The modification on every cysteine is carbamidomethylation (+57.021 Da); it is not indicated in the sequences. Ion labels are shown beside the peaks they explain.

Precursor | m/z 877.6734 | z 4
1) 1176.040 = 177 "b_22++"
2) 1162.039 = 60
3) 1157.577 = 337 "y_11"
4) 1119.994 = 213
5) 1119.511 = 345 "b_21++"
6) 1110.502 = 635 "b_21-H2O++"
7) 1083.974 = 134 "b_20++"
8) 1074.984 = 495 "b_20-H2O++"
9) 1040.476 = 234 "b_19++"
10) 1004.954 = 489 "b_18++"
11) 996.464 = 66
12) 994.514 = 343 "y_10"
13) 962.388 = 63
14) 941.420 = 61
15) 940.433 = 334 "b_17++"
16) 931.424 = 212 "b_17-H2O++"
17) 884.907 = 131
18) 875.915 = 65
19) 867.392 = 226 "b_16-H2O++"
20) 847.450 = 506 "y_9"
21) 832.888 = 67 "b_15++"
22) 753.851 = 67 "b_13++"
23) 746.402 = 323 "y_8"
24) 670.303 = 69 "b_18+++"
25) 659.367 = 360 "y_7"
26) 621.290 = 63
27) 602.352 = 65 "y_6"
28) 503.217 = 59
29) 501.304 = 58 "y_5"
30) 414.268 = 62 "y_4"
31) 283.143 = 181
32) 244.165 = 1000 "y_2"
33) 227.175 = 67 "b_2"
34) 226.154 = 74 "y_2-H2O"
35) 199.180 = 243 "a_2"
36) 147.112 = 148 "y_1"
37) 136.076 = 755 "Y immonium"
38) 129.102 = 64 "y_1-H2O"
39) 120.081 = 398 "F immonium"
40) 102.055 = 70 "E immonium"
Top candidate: LLNEASTTHHCVE[Methyl]TGSQEASAIYFTSGTSGLPK, 40% / LLNE[Methyl]ASTTHHCVETGSQEASAIYFTSGTSGLPK, 40%
Same sequence; the site is what is uncertain.

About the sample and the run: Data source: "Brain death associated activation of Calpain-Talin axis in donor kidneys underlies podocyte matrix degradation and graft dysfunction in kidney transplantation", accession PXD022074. Biological source: Homo sapiens. The sample: run type: fraction series; material: kidney cortex biopsy, pooled; fraction: gel slice 12. Proteins were proteolysed with trypsin. MS instrument: Q Exactive HF.